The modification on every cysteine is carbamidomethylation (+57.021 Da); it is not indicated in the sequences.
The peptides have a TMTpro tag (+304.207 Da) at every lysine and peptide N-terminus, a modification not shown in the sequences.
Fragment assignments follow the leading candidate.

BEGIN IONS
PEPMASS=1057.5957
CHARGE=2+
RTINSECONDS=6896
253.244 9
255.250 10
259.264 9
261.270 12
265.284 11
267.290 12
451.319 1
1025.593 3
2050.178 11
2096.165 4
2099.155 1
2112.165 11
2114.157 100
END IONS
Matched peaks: [(451.319, "y1+"), (1025.593, "precursor-CH4SO++")]
ID: NSNTLNNDIM[Oxidation]LIK, probability 60%
Observed mass: 2113.177 Da

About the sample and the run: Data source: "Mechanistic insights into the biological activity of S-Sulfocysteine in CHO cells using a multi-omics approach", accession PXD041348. The sample analysed here came from Cricetulus griseus. Experimental condition: run type: fraction series; strain: CHO-K1 GS; material: cells; extract: tryptic peptides, high pH reversed-phase fraction; fraction: fraction 3. Cleaved with trypsin. Measured on timsTOF Pro.